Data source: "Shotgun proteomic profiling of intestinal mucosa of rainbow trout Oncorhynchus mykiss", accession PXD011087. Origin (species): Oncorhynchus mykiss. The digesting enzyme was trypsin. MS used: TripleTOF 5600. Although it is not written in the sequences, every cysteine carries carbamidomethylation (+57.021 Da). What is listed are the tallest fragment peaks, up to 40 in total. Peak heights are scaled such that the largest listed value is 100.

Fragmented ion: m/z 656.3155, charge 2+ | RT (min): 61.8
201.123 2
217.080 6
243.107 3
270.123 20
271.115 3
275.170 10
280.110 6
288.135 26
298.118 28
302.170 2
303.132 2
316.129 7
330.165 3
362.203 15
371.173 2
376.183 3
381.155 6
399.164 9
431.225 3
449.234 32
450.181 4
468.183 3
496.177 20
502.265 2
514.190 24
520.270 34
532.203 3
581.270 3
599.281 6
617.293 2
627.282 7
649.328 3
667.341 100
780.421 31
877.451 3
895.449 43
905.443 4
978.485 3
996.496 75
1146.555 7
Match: EWTDIFASSGAK, 99%
Precursor mass error: +1.7 ppm | Explained intensity: 82% | Bonds covered: 8 of 11 | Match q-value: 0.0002 | Observed mass: 1310.616 Da | Residues the ladder does not order: E1-W2, G10-K12
Identified fragments: y3 = 275.170, y4 = 362.203, y5 = 449.234, y6 = 520.270, y7 = 667.341, y8 = 780.421, y9 = 895.449, y10 = 996.496, b2 = 316.129, b4 = 532.203, y2-NH3 = 201.123, y5-H2O = 431.225, y6-H2O = 502.265, y7-H2O = 649.328, y10-H2O = 978.485, b2-H2O = 298.118, b3-H2O = 399.164, b4-H2O = 514.190, a2 = 288.135, internal-TD = 217.080, internal-TDI = 330.165, internal-DIF = 376.183